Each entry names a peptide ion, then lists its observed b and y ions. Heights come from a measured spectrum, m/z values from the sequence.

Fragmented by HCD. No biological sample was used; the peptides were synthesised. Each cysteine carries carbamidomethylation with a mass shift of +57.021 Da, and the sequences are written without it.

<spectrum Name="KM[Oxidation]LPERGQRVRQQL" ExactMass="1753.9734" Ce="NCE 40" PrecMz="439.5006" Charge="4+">
<x>132.10 195.11 260.16 276.14 308.16 380.90 386.21 388.22 389.22 400.25 404.56 423.91 456.26 456.59 464.28 478.75 492.79 493.95 499.28 542.97 544.32 570.84 606.34 635.36 643.39 683.89 684.39</x>
<intensity>9 16 1 3 1 21 1 1 4 1 5 7 100 73 3 1 12 68 4 20 3 4 4 3 5 19 15</intensity>
<ion>"y1" "b3^2+" "y2" "b2" "b5^2+" "y9^3+" "b6^2+" "y3" "b3" "y6^2+" "b10^3+" "y10^3+" "y11^3+" "b11^3+" "y7^2+" "b8^2+" "y8^2+" "y12^3+" "b12^3+" "y13^3+" "y4" "y9^2+" "b10^2+" "y10^2+" "y5" "y11^2+" "b11^2+"</ion>
</spectrum>

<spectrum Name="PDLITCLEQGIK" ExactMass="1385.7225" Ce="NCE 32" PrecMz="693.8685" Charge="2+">
<x>147.11 213.09 260.20 317.22 326.17 439.26 445.28 474.74 540.30 574.32 687.40 700.33 813.42 847.43 942.46 948.48 1061.57 1070.52 1127.54 1174.65 1240.62 1289.68</x>
<intensity>6 76 1 8 89 9 11 1 3 11 11 2 1 26 1 100 36 1 2 21 1 18</intensity>
<ion>"y1" "b2" "y2" "y3" "b3" "b4" "y4" "y8^2+" "b5" "y5" "y6" "b6" "b7" "y7" "b8" "y8" "y9" "b9" "b10" "y10" "b11" "y11"</ion>
</spectrum>

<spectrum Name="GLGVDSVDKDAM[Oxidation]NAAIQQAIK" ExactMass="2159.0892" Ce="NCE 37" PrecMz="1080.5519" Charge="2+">
<x>147.11 171.11 228.13 260.20 327.20 331.23 459.29 529.26 587.35 628.33 695.32 700.44 771.47 842.51 956.55 986.48 1057.52 1460.67</x>
<intensity>78 48 100 58 34 56 36 37 49 19 22 35 35 22 18 22 16 12</intensity>
<ion>"y1" "b2" "b3" "y2" "b4" "y3" "y4" "b6" "y5" "b7" "b14^2+" "y6" "y7" "y8" "y9" "b10" "b11" "b15"</ion>
</spectrum>

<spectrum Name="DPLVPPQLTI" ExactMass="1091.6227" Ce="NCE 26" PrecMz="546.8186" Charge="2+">
<x>132.10 213.09 233.15 326.17 425.24 668.40 747.40 860.49</x>
<intensity>66 24 100 100 71 91 46 50</intensity>
<ion>"y1" "b2" "y2" "b3" "b4" "y6" "b7" "b8"</ion>
</spectrum>